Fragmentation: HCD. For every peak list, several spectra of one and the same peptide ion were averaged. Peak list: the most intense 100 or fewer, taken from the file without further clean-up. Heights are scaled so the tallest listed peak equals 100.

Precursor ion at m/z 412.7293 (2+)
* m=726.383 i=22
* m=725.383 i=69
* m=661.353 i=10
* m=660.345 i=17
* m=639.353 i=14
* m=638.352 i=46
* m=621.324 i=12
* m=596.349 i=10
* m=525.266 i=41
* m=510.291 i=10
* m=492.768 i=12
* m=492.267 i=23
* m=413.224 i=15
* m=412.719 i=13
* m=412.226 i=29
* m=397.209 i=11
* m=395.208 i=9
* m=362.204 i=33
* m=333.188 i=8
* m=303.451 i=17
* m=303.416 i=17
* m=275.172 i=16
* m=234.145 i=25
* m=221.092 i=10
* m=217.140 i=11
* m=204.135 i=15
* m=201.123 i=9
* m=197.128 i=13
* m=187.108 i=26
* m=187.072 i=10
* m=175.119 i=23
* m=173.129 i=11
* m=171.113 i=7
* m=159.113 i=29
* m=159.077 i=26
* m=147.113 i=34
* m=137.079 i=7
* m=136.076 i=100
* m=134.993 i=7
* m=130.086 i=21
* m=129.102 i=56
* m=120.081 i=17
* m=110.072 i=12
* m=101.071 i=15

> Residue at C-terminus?
K, lysine.

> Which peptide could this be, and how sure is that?
VSLYSAGK (99%)

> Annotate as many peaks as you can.
* 129.102 = y1-H2O
* 130.086 = y1-NH3
* 136.076 = imm. Y
* 137.079 = imm. Y 13C
* 147.113 = y1
* 159.077 = int. SA
* 159.113 = a2
* 173.129 = int. SL-CO
* 187.108 = b2
* 201.123 = int. SL
* 204.135 = y2
* 275.172 = y3
* 362.204 = y4
* 525.266 = y5
* 621.324 = b6
* 638.352 = y6
* 639.353 = y6 13C
* 725.383 = y7
* 726.383 = y7 13C

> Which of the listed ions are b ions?
b2 and b6.